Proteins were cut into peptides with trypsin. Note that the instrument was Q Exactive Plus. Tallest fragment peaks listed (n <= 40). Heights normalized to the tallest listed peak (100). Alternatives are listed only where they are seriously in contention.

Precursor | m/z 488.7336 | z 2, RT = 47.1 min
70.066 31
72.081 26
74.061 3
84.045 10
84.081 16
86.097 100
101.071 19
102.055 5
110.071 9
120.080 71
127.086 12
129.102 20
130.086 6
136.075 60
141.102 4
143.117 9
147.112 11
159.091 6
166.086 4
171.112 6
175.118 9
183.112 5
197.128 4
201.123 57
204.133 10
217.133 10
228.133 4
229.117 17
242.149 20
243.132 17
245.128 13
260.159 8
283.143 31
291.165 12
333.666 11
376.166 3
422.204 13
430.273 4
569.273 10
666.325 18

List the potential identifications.
FYPFMSGK - 99%

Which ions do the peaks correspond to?
147.112	y(1)
204.133	y(2)
291.165	y(3)
422.204	y(4)
569.273	y(5)
666.325	y(6)
333.666	y(6)++
129.102	y(1)-H2O
130.086	y(1)-NH3
283.143	a(2)
217.133	internal-PF-CO
245.128	internal-PF
376.166	internal-PFM
70.066	Imm-P
84.081	Imm-K-NH3
120.080	Imm-F
136.075	Imm-Y

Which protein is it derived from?
Demethylmenaquinone methyltransferase (PTTT1_LOCUS46377, A0A8J9T519), residues 244 to 251; number of other genes with the same peptide: 1.

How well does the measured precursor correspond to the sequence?
Referenced to the computed m/z of 488.7335, the error is +0.2 ppm.

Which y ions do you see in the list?
y1, y2, y3, y4, y5 and y6.

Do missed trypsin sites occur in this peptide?
No missed sites.